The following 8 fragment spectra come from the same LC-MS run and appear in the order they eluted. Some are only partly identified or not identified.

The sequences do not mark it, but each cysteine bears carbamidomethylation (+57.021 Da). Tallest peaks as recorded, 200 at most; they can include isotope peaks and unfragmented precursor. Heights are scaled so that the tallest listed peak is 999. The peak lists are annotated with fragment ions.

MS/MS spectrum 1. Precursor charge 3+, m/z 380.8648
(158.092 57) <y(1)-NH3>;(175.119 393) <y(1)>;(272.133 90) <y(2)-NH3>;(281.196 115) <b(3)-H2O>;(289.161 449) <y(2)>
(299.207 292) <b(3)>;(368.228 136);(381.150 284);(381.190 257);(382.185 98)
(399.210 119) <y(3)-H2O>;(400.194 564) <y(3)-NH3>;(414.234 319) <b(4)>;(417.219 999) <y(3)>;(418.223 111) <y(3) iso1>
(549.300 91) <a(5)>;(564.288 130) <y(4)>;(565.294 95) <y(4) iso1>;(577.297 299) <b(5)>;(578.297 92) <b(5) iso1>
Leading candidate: KAVDYFQNR
Estimated probability: 99%

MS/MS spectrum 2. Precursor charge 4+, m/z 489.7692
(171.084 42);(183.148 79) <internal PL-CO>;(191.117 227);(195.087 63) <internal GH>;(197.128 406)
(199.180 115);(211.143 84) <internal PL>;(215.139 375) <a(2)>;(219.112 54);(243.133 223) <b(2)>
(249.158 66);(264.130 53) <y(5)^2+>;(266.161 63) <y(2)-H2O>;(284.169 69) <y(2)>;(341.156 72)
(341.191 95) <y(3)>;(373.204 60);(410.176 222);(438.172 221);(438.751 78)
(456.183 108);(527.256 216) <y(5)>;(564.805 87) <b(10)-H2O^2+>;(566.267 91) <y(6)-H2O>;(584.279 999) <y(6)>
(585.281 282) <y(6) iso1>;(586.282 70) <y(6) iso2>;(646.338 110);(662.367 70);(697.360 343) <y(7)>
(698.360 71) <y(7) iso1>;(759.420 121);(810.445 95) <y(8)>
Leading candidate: EILEAHKDPLIIGGEGHK
Estimated probability: 50%
Other candidates: EILEAHKDPLLIGGEGHK (prob. 35%)
The I/L forms fit the peaks equally well.

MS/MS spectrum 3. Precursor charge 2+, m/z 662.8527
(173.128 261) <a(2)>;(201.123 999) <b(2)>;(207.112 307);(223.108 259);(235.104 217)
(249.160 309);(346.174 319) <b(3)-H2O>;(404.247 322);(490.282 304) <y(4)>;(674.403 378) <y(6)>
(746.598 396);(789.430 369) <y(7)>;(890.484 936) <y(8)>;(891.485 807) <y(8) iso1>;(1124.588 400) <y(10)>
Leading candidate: LSYATDLATIEK
Estimated probability: 45%
Other candidates: ISYATDLATIEK (prob. 45%)
The I/L forms fit the peaks equally well.

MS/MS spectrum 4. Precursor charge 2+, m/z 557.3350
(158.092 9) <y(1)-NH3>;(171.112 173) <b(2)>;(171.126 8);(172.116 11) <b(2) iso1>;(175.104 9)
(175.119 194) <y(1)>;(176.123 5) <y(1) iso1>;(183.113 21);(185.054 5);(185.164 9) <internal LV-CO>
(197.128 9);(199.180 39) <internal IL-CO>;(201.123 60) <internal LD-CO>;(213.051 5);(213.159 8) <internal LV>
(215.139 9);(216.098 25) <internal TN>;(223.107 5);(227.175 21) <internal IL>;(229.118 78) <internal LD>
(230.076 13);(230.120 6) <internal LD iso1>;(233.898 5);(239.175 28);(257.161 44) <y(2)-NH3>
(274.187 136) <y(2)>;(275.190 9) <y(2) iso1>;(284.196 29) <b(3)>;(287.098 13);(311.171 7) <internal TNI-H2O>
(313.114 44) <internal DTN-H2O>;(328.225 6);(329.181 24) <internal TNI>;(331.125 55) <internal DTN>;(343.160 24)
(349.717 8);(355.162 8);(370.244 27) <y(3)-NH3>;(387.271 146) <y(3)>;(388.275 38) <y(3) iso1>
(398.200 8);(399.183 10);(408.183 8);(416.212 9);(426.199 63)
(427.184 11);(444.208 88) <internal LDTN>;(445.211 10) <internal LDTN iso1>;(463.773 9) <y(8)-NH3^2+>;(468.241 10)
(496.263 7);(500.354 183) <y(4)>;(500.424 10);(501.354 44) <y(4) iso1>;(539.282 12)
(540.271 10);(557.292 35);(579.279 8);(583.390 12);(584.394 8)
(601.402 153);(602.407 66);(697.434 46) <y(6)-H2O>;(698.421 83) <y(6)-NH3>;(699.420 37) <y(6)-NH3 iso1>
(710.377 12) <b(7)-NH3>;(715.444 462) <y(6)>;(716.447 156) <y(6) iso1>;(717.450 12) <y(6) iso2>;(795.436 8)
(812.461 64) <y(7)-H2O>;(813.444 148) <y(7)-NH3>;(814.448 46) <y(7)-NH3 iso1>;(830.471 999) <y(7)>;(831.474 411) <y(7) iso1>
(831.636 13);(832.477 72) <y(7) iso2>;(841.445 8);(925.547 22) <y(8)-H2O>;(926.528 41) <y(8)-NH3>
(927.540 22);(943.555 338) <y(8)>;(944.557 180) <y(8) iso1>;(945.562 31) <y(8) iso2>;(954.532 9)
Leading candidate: IGLDTNILVR
Estimated probability: 95%

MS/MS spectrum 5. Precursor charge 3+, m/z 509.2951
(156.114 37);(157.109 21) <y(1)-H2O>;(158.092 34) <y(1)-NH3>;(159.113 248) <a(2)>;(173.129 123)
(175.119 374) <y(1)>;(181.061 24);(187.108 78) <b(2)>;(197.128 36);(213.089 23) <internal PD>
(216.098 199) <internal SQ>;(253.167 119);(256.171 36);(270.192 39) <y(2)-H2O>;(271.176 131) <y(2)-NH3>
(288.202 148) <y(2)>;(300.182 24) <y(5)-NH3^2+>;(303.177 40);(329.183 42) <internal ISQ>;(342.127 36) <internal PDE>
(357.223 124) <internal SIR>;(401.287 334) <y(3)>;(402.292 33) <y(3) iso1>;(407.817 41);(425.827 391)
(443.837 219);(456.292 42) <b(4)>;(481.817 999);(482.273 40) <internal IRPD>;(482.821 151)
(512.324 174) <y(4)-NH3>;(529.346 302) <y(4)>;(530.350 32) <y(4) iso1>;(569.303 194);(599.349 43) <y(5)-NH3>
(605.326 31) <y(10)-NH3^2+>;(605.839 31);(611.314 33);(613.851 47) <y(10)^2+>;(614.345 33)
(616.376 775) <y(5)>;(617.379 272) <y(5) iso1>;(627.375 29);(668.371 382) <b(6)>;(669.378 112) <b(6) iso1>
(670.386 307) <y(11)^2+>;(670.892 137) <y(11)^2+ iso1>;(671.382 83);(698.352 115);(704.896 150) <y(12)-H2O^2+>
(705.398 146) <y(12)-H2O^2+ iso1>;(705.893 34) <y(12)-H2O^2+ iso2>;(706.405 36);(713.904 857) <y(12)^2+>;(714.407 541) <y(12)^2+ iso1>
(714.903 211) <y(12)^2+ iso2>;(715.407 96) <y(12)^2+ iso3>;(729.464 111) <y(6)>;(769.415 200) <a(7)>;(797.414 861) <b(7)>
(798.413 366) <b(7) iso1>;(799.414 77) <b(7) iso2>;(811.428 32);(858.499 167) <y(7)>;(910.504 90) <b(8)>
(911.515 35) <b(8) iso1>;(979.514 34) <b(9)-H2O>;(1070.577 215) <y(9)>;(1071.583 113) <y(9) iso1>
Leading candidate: VSIRPDEISQIIR
Estimated probability: 99%

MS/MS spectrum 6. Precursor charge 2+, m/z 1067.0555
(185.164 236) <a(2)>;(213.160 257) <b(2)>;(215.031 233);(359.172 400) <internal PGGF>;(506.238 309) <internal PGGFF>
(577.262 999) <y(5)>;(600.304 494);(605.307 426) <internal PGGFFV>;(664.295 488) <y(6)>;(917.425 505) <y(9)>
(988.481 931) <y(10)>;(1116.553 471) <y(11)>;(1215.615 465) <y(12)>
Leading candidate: VLTPGGFFVVQAGPVSPGEM(+15.99)K
Estimated probability: 90%

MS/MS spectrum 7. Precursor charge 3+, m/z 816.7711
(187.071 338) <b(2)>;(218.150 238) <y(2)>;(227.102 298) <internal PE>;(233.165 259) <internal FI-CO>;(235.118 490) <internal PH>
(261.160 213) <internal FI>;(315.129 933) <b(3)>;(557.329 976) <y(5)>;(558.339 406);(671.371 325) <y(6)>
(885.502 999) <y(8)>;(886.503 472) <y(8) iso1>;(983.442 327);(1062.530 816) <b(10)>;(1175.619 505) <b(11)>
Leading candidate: GEQVPHPFIGIQM(+15.99)ITLNPEIAK
Estimated probability: 90%

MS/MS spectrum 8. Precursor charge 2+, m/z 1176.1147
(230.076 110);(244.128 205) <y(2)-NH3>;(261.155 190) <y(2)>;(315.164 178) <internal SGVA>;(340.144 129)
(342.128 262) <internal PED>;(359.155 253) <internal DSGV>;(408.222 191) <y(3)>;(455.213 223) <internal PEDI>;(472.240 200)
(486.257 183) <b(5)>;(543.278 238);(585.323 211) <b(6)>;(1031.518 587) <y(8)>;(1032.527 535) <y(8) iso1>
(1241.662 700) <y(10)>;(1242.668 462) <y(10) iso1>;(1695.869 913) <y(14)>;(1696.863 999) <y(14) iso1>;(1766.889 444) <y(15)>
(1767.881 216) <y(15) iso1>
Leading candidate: LLDSGVAPEDIPLPHEFLFNK
Estimated probability: 90%

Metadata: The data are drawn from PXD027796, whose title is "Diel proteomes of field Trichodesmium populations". Hand-picked colonies rinsed in filtered seawater, collected on 0.2 µm filters and flash frozen; SDS protein extraction, tube-gel trypsin digestion; 4 h C18 nanoLC gradient on a Q Exactive HF, MS1 m/z 380-1280, data-dependent acquisition. The protease here was trypsin. Spectra from Q Exactive HF.